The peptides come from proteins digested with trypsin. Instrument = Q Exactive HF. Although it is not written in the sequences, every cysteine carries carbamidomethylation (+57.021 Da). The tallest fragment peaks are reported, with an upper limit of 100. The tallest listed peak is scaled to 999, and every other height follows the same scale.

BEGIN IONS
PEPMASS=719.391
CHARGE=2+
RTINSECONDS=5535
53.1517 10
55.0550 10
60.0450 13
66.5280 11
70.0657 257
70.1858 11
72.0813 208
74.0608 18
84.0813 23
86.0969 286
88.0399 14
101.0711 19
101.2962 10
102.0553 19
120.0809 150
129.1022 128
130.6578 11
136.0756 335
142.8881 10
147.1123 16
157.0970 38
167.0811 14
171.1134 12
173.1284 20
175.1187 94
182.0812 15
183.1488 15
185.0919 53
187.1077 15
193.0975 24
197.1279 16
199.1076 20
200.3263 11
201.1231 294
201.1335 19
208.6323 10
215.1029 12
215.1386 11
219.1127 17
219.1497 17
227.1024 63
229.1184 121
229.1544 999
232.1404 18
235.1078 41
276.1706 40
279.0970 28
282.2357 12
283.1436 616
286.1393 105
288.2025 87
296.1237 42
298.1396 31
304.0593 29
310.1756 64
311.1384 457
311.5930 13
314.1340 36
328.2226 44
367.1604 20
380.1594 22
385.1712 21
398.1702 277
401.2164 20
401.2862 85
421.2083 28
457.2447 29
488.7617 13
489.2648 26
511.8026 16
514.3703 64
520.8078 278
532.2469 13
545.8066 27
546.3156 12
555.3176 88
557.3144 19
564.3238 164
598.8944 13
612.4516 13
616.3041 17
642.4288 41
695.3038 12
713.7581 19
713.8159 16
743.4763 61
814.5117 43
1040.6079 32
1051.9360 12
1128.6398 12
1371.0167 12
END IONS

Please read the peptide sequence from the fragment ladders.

The precursor sits at m/z 719.391 with charge 2+, so the neutral mass is 1436.767 Da.

y ions in order from the C-terminus, measured from water plus a proton (19.018):
y1 175.1187: +156.1009 = R
y2 288.2025: +113.0838 = L/I
y3 401.2862: +113.0837 = L/I
y4 514.3703: +113.0841 = L/I
y5 642.4288: +128.0585 = Q
y6 743.4763: +101.0475 = T
y7 814.5117: +71.0354 = A
y9 1040.6079: +226.0962 = a gap, perhaps E + P
Remaining mass between the last y ion and MH+: 397.17 = residues not identified by this step

b series, read from the N-terminus, starting from a proton (1.007):
b2 311.1384: +310.1311 = a gap, perhaps F + Y
b3 398.1702: +87.0318 = S
b(n) 695.3038: +297.1336 = residues not identified by this step

Partial sequence: [310.1311]S[226.0962]ATQLLLR. L = Leu or Ile.

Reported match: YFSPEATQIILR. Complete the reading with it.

310.1311 = YF (calculated 310.132)
226.0962 = PE (calculated 226.095)
The whole peptide comes to 1436.766 Da, against 1436.767 measured.

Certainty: 99%
Fragment matches: 283.14 (a2); 311.14 (b2); 136.08 (Y immonium); 86.10 (L/I immonium); 520.81 (y9++); 398.17 (b3); 70.07 (P immonium); 564.32 (y10++); 120.08 (F immonium); 175.12 (y1); 555.32 (y10-H2O++); 288.20 (y2); 401.29 (y3); 514.37 (y4); 227.10 (int PE); 743.48 (y6); 185.09 (int SP); 814.51 (y7); 296.12 (int SPE-H2O); 235.11 (int FS); 642.43 (y5); 157.10 (int SP-CO); 314.13 (int SPE); 1040.61 (y9); 298.14 (int PEA); 380.16 (b3-H2O); 385.17 (int SPEA); 199.11 (int PE-CO); 102.06 (E immonium); 101.07 (Q immonium); 74.06 (T immonium); 511.80 (y9-H2O++); 167.08 (int SP-H2O); 60.05 (S immonium); 695.30 (b6)